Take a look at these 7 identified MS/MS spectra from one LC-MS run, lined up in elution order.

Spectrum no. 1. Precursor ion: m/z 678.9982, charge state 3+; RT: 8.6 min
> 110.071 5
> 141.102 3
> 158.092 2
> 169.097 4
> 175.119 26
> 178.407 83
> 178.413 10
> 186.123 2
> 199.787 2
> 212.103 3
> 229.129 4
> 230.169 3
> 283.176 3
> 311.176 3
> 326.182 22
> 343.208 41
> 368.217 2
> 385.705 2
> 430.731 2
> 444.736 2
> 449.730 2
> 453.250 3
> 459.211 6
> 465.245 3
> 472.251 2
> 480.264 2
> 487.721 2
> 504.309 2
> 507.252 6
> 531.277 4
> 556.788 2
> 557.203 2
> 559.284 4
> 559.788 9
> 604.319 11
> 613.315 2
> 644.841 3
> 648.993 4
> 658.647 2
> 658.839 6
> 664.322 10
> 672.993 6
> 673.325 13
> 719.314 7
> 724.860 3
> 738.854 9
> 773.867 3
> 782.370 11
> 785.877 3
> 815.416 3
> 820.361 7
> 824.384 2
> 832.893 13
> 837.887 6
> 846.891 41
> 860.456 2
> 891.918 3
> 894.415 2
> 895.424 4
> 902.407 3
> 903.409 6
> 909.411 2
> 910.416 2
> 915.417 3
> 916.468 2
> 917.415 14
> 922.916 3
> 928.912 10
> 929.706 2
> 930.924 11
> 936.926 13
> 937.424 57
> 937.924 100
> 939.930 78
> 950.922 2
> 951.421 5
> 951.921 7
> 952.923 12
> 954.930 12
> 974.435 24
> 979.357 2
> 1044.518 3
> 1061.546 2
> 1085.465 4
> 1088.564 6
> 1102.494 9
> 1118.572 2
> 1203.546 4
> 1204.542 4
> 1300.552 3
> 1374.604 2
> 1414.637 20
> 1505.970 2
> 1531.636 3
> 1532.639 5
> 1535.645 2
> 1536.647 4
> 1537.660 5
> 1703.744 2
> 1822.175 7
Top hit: (+304.21)-C(+57.02)RPNTQGPTC(+57.02)SEPAR (prob. 0.99)
PTMs: a TMTpro tag on the N-terminus, carbamidomethylation on C1 and carbamidomethylation on C10
Interpreted peaks: y1-NH3 at 158.092 | y1 at 175.119 | y2-NH3 at 229.129 | b2 2+ at 311.176 | y3-NH3 at 326.182 | y3 at 343.208 | y8 2+ at 459.211 | b1 at 465.245 | y4 at 472.251 | y9 2+ at 487.721 | b6 2+ at 531.277 | y5 at 559.284 | b7 2+ at 559.788 | b2-NH3 at 604.319 | b9 2+ at 658.839 | precursor-H2O 3+ at 672.993 | precursor-NH3 3+ at 673.325 | y6 at 719.314 | b10 2+ at 738.854 | b11 2+ at 782.370 | y14 2+ at 785.877 | b4-NH3 at 815.416 | y7 at 820.361 | b12-H2O 2+ at 837.887 | b12 2+ at 846.891 | b13 2+ at 895.424 | b5-NH3 at 916.468 | y8 at 917.415 | y9 at 974.435 | b6-NH3 at 1044.518 | b6 at 1061.546 | y10-NH3 at 1085.465 | y10 at 1102.494 | b7 at 1118.572 | y11 at 1203.546 | y11 isotope at 1204.542 | y12-NH3 at 1300.552 | y13 at 1414.637

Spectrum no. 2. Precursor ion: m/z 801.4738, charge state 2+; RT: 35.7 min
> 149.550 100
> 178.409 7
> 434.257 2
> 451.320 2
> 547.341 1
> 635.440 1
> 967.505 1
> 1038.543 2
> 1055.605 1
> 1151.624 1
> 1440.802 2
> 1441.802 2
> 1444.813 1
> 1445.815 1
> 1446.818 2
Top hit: (+304.21)-EIYQEALK(+304.21) (prob. 0.90)
PTMs: a TMTpro tag on the N-terminus and a TMTpro tag on K8
Interpreted peaks: b1 at 434.257 | y1 at 451.320 | b2 at 547.341 | y3 at 635.440 | b5 at 967.505 | b6 at 1038.543 | y6 at 1055.605 | b7 at 1151.624

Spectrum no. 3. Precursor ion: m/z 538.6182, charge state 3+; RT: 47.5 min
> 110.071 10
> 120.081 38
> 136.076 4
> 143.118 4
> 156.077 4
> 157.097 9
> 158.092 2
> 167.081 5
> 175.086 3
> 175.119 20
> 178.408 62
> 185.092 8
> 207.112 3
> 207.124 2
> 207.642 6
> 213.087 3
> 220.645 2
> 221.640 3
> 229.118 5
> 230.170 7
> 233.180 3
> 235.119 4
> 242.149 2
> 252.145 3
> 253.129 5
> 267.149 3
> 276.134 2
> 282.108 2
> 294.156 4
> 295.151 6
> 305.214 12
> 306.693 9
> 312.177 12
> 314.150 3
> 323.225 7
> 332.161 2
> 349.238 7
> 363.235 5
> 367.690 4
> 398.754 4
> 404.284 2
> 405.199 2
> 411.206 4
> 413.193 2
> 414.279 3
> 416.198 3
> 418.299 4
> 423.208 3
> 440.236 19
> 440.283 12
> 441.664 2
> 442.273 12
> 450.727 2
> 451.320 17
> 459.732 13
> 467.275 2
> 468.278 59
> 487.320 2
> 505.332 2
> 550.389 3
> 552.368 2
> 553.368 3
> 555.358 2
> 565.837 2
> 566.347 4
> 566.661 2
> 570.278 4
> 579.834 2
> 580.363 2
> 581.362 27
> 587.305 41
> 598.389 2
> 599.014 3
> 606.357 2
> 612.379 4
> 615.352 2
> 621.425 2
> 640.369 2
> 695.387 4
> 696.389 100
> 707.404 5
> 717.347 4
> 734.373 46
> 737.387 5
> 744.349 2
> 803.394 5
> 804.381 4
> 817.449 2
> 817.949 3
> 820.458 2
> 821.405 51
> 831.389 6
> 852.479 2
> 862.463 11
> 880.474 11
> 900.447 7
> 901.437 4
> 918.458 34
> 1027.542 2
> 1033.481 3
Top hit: (+304.21)-YLDPSFFQHR (prob. 0.99)
PTMs: a TMTpro tag on the N-terminus
Interpreted peaks: imm H at 110.071 | imm F at 120.081 | imm Y at 136.076 | int. PS-CO at 157.097 | y1-NH3 at 158.092 | int. PS-H2O at 167.081 | y1 at 175.119 | int. PS at 185.092 | int. DP at 213.087 | int. LD at 229.118 | int. FQ at 276.134 | y4 2+ at 294.156 | y2-NH3 at 295.151 | cleaved tag at 305.214 | y2 at 312.177 | int. PSF-H2O at 314.150 | int. PSF at 332.161 | y5 2+ at 367.690 | y6 2+ at 411.206 | int. FQH at 413.193 | y3-NH3 at 423.208 | y3 at 440.236 | a1 at 440.283 | y7-H2O 2+ at 450.727 | y7 2+ at 459.732 | b1 at 468.278 | a2 at 553.368 | y4-NH3 at 570.278 | b2 at 581.362 | y4 at 587.305 | b3 at 696.389 | y5-NH3 at 717.347 | y5 at 734.373 | int. PSFFQH at 744.349 | y6-H2O at 803.394 | y6-NH3 at 804.381 | y6 at 821.405 | a5 at 852.479 | b5-H2O at 862.463 | b5 at 880.474 | y7-H2O at 900.447 | y7-NH3 at 901.437 | y7 at 918.458 | b6 at 1027.542 | y8 at 1033.481

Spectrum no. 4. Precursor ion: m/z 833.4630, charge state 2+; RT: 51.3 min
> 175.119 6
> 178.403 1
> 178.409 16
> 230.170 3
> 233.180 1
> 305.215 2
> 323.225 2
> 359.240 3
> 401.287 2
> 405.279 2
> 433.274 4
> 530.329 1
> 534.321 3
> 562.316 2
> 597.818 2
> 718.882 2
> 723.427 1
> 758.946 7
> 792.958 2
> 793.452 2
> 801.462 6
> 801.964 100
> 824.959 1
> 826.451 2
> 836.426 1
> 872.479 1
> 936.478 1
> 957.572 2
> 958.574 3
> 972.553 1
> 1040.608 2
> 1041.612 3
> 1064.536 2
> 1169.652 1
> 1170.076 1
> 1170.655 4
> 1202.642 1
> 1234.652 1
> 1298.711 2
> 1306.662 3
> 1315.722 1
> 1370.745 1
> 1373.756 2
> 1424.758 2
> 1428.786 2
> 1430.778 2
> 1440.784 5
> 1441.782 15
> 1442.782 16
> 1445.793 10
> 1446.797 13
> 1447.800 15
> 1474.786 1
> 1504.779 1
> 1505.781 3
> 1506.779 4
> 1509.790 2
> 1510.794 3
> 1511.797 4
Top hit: (+304.21)-QEM(+15.99)GGIVTELIR (prob. 0.90)
PTMs: a TMTpro tag on the N-terminus and oxidation on M3
Interpreted peaks: y1 at 175.119 | cleaved tag at 305.215 | y3 at 401.287 | a1 at 405.279 | b1 at 433.274 | y4 at 530.329 | a2 at 534.321 | b2 at 562.316 | precursor-CH4SO 2+ at 801.462 | b6-CH4SO at 872.479 | b6 at 936.478 | y9 at 957.572 | y10-CH4SO at 1040.608 | y11-CH4SO at 1169.652 | b11-NH3 at 1474.786

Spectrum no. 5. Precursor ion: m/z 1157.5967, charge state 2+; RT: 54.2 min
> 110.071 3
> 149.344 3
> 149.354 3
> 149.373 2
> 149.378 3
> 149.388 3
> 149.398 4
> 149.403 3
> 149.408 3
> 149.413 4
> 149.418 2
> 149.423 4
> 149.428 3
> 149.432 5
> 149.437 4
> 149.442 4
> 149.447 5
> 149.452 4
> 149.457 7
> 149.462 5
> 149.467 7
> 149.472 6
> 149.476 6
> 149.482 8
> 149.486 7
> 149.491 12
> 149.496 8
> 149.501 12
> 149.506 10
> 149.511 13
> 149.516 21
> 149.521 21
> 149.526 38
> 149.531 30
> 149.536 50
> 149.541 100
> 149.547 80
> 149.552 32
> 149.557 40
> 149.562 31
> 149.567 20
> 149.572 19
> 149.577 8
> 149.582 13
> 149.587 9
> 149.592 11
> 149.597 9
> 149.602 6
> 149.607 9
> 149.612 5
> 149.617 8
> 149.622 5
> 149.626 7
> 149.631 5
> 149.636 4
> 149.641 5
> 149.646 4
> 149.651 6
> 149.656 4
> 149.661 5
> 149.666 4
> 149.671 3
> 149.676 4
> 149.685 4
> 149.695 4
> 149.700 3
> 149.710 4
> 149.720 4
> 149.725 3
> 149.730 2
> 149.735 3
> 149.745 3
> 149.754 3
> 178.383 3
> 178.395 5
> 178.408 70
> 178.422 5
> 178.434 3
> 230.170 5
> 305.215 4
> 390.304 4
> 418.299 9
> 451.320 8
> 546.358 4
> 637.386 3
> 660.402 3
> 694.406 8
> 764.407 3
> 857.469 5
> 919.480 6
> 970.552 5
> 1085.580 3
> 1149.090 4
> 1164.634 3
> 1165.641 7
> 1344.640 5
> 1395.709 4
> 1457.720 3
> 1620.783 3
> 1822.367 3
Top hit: (+304.21)-IQNSGDFYDLYGGEK(+304.21) (prob. 0.90)
PTMs: a TMTpro tag on the N-terminus and a TMTpro tag on K15
Interpreted peaks: cleaved tag at 305.215 | a1 at 390.304 | b1 at 418.299 | y1 at 451.320 | b2 at 546.358 | y3 at 637.386 | b3 at 660.402 | y4 at 694.406 | y5 at 857.469 | b6 at 919.480 | y6 at 970.552 | y7 at 1085.580 | precursor-NH3 2+ at 1149.090 | b9 at 1344.640 | y9 at 1395.709 | b10 at 1457.720 | b11 at 1620.783

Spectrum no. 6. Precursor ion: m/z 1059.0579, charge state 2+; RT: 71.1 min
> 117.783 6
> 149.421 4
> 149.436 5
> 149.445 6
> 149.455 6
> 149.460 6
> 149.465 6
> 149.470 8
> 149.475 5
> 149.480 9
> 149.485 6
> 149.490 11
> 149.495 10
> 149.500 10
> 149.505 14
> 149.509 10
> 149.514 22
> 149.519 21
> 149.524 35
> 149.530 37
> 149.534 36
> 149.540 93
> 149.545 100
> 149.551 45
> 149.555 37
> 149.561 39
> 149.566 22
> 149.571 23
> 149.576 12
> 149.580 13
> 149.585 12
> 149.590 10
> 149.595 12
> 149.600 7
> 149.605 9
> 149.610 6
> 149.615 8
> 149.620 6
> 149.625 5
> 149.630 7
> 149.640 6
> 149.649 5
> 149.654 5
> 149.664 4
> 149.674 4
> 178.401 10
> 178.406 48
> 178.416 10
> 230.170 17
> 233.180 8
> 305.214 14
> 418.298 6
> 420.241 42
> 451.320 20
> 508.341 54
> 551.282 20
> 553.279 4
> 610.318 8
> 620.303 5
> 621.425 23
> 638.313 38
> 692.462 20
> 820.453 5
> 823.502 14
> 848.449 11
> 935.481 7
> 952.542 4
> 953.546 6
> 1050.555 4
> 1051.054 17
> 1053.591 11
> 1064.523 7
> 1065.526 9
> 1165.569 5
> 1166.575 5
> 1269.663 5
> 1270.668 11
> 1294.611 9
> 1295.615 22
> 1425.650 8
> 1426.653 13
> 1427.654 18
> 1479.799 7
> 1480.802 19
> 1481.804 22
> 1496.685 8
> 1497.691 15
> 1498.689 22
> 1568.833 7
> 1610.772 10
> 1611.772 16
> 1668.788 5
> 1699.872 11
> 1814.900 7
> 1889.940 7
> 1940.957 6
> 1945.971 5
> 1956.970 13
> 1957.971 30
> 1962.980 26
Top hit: (+304.21)-DMSPLSETEMALGK(+304.21) (prob. 0.99)
PTMs: a TMTpro tag on the N-terminus and a TMTpro tag on K14
Interpreted peaks: cleaved tag at 305.214 | b1 at 420.241 | y1 at 451.320 | y2 at 508.341 | b2 at 551.282 | a3 at 610.318 | b3-H2O at 620.303 | y3 at 621.425 | b3 at 638.313 | y4 at 692.462 | a5 at 820.453 | y5 at 823.502 | b5 at 848.449 | b6 at 935.481 | y6 at 952.542 | y7 at 1053.591 | b7 at 1064.523 | b7 isotope at 1065.526 | b8 at 1165.569 | b8 isotope at 1166.575 | y9 at 1269.663 | b9 at 1294.611 | b10 at 1425.650 | b10 isotope at 1426.653 | b10 2nd isotope at 1427.654 | y11 at 1479.799 | b11 at 1496.685

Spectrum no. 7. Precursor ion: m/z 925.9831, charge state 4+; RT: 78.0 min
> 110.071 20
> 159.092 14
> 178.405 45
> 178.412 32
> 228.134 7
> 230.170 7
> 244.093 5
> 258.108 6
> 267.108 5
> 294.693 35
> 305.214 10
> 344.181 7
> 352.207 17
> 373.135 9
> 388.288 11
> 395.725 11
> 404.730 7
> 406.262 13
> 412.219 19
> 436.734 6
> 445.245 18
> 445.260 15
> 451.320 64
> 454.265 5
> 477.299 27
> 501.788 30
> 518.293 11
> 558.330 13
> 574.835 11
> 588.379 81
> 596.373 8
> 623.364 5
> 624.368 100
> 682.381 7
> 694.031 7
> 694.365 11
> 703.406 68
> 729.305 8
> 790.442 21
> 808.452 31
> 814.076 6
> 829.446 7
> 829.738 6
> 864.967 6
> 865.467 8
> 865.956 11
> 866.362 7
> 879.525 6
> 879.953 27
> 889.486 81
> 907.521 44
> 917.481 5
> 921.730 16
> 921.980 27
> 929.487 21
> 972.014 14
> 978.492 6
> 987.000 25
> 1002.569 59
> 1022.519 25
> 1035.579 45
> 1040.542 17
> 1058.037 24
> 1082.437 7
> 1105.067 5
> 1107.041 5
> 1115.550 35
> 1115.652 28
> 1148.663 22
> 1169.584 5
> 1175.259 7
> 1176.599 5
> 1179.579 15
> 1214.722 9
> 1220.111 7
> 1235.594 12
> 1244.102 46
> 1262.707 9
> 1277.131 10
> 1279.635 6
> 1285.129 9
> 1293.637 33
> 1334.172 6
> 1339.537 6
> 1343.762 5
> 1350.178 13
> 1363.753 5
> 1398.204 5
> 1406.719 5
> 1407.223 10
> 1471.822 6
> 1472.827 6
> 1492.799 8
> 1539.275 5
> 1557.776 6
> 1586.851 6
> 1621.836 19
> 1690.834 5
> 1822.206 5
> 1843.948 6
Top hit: (+304.21)-TAFPSVQINTEEHVDAADQEVILWDHK(+304.21) (prob. 0.99)
PTMs: a TMTpro tag on the N-terminus and a TMTpro tag on K27
Interpreted peaks: imm H at 110.071 | imm W at 159.092 | int. VQ at 228.134 | int. DQ at 244.093 | int. QE at 258.108 | int. EH at 267.108 | y2 2+ at 294.693 | cleaved tag at 305.214 | y3 2+ at 352.207 | int. DQE at 373.135 | b1 at 406.262 | int. PSVQ at 412.219 | y4-NH3 2+ at 436.734 | y4 2+ at 445.245 | y1 at 451.320 | b2 at 477.299 | y5 2+ at 501.788 | y6 2+ at 558.330 | y2 at 588.379 | a3 at 596.373 | b3 at 624.368 | y15 3+ at 694.031 | y15 3+ isotope at 694.365 | y3 at 703.406 | b5-H2O at 790.442 | b5 at 808.452 | y11 2+ at 829.446 | y12 2+ at 864.967 | y12 2+ isotope at 865.467 | a6 at 879.525 | b13 2+ at 879.953 | y4 at 889.486 | b6 at 907.521 | precursor-NH3 4+ at 921.730 | precursor-NH3 4+ isotope at 921.980 | b14 2+ at 929.487 | y14 2+ at 972.014 | b15-NH3 2+ at 978.492 | b15 2+ at 987.000 | y5 at 1002.569 | b16 2+ at 1022.519 | b7 at 1035.579 | y15 2+ at 1040.542 | b17 2+ at 1058.037 | y16 2+ at 1105.067 | b18-NH3 2+ at 1107.041 | b18 2+ at 1115.550 | y6 at 1115.652 | b8 at 1148.663 | y17 2+ at 1169.584 | b19 2+ at 1179.579 | y7 at 1214.722 | y18 2+ at 1220.111 | b20-NH3 2+ at 1235.594 | b20 2+ at 1244.102 | b9 at 1262.707 | y19 2+ at 1277.131 | b21-NH3 2+ at 1285.129 | b21 2+ at 1293.637 | y8 at 1343.762 | b22 2+ at 1350.178 | b10 at 1363.753 | b23-NH3 2+ at 1398.204 | b23 2+ at 1406.719 | b23 2+ isotope at 1407.223 | y9 at 1471.822 | y9 isotope at 1472.827 | b11 at 1492.799 | y24 2+ at 1539.275 | y10 at 1586.851 | b12 at 1621.836 | y13 at 1843.948

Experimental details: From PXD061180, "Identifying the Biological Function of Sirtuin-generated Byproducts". Sample organism: Homo sapiens. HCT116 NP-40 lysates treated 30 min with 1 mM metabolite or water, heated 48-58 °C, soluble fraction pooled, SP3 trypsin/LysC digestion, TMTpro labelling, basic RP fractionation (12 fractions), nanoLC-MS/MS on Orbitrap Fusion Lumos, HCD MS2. Sample details: strain: HCT116; material: cell lysate; extract: soluble fraction after 48-58 °C heat gradient; multiplexed treatments: water control, O-acetyl-ADP-ribose, ADP-ribose, nicotinamide, NAD, AMP (1 mM each). The proteins had been digested by trypsin. Spectra from Orbitrap Fusion Lumos, fragmentation method HCD.